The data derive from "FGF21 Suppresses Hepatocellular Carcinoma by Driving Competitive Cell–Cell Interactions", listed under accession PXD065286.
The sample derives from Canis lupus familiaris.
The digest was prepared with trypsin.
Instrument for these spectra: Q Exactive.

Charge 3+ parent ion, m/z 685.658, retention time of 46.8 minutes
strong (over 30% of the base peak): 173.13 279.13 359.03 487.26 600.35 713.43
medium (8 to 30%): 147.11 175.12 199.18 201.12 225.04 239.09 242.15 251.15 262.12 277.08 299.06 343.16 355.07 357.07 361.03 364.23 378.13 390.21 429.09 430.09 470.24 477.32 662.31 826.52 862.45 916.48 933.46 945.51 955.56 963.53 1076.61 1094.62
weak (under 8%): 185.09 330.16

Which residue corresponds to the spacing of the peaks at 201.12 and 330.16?
The difference is 129.04, which corresponds to glutamate (E), residue mass 129.04.

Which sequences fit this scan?
- TVEYDDETM[+15.9949]ELILPSGAR, 99%

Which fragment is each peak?
- 487.26: y5
- 713.43: y7
- 600.35: y6
- 173.13: a2
- 201.12: b2
- 175.12: y1
- 826.52: y8
- 390.21: y4
- 470.24: y5-17
- 378.13: internal ETM[+15.9949]
- 277.08: internal M[+15.9949]E
- 955.56: y9
- 185.09: internal PS
- 330.16: b3

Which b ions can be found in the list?
b2 and b3.

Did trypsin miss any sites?
No site was missed.